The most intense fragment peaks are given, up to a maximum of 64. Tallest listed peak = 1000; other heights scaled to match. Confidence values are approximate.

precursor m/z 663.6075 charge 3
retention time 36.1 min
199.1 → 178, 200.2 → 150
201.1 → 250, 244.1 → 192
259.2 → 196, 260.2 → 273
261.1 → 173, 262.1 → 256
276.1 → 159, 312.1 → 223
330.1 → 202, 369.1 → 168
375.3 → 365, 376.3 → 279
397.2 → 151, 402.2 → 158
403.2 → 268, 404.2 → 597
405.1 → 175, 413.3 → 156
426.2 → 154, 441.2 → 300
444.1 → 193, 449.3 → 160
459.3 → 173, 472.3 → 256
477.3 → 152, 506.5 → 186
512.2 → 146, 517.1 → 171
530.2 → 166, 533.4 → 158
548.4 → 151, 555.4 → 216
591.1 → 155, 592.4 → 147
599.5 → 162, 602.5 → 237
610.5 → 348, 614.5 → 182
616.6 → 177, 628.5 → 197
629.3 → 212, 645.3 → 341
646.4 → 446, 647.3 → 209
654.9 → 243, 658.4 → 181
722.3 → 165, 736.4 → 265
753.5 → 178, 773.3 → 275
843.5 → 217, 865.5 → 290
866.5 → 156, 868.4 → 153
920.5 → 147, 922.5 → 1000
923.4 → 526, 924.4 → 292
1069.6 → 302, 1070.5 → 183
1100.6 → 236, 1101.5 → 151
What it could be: {"EAEEAGADFFGEDDMIDK": "confident, 99%"}
Elemental formula: C84H121N19O35S
Explained intensity: 37%
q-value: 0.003
Neutral mass: 1987.801 Da
Peak assignments:
199.1 → 178 unknown, 200.2 → 150 unknown
201.1 → 250 b2, 244.1 → 192 unknown
259.2 → 196 unknown, 260.2 → 273 unknown
261.1 → 173 unknown, 262.1 → 256 y2
276.1 → 159 unknown, 312.1 → 223 b3-H2O
330.1 → 202 b3, 369.1 → 168 unknown
375.3 → 365 y3, 376.3 → 279 unknown
397.2 → 151 unknown, 402.2 → 158 unknown
403.2 → 268 unknown, 404.2 → 597 unknown
405.1 → 175 unknown, 413.3 → 156 unknown
426.2 → 154 unknown, 441.2 → 300 b4-H2O
444.1 → 193 unknown, 449.3 → 160 unknown
459.3 → 173 b4, 472.3 → 256 unknown
477.3 → 152 unknown, 506.5 → 186 y4
512.2 → 146 b5-H2O, 517.1 → 171 unknown
530.2 → 166 b5, 533.4 → 158 unknown
548.4 → 151 unknown, 555.4 → 216 unknown
591.1 → 155 unknown, 592.4 → 147 unknown
599.5 → 162 unknown, 602.5 → 237 unknown
610.5 → 348 unknown, 614.5 → 182 unknown
616.6 → 177 unknown, 628.5 → 197 unknown
629.3 → 212 unknown, 645.3 → 341 unknown
646.4 → 446 unknown, 647.3 → 209 unknown
654.9 → 243 unknown, 658.4 → 181 b7
722.3 → 165 unknown, 736.4 → 265 y6
753.5 → 178 unknown, 773.3 → 275 b8
843.5 → 217 unknown, 865.5 → 290 y7
866.5 → 156 y7 M+1, 868.4 → 153 unknown
920.5 → 147 b9, 922.5 → 1000 y8
923.4 → 526 y8 M+1, 924.4 → 292 unknown
1069.6 → 302 y9, 1070.5 → 183 y9 M+1
1100.6 → 236 unknown, 1101.5 → 151 unknown

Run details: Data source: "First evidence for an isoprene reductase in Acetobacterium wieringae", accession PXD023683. Experimental condition: organism: enrichment culture (Acetobacterium wieringae and Comamonas sp.); material: cells; medium: H2/bicarbonate minimal medium; treatment: isoprene; time: 10 days. enzyme=trypsin. MS2 spectra: HCD, acquired on Orbitrap Fusion Lumos. The fragment scans are low resolution (about ±0.5 m/z).